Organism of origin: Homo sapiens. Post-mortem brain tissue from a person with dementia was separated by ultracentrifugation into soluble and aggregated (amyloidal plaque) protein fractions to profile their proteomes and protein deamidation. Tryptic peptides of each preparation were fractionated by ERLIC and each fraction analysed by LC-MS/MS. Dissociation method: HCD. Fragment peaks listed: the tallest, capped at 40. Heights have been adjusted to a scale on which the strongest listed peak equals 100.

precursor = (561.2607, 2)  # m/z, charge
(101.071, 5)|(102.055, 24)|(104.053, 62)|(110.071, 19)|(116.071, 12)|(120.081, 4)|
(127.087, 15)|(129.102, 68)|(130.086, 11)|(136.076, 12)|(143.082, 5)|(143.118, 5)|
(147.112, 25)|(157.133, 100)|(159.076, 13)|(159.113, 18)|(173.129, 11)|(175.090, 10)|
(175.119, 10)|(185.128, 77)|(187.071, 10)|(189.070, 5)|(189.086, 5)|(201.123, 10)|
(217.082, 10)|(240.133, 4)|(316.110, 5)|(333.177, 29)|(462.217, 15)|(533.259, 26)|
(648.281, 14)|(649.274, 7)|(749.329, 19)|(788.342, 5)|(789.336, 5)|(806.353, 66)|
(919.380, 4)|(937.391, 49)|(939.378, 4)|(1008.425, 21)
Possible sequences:
- LAMGTDAEGEK | near certain
Modified residues: none
Precursor error: -0.2 ppm
Explained intensity: 81%
Bonds covered: 9 of 10
From protein: Syntaxin-binding protein 1 (STXBP1, P61764)
Taxon: Homo sapiens
Precursor neutral mass: 1120.507 Da
Residues whose order the peaks leave open: G9-E10
Peak labels: y_1 at 147.112, y_3 at 333.177, y_4 at 462.217, y_5 at 533.259, y_6 at 648.281, y_7 at 749.329, y_8 at 806.353, y_9 at 937.391, y_10 at 1008.425, b_2 at 185.128, b_8 at 789.336, y_1-H2O at 129.102, y_1-NH3 at 130.086, y_8-H2O at 788.342, y_9-H2O at 919.380, a_2 at 157.133, int GT at 159.076, int DA at 187.071, int MG at 189.070, int TD-CO at 189.086, int TD at 217.082, immonium E at 102.055, immonium M at 104.053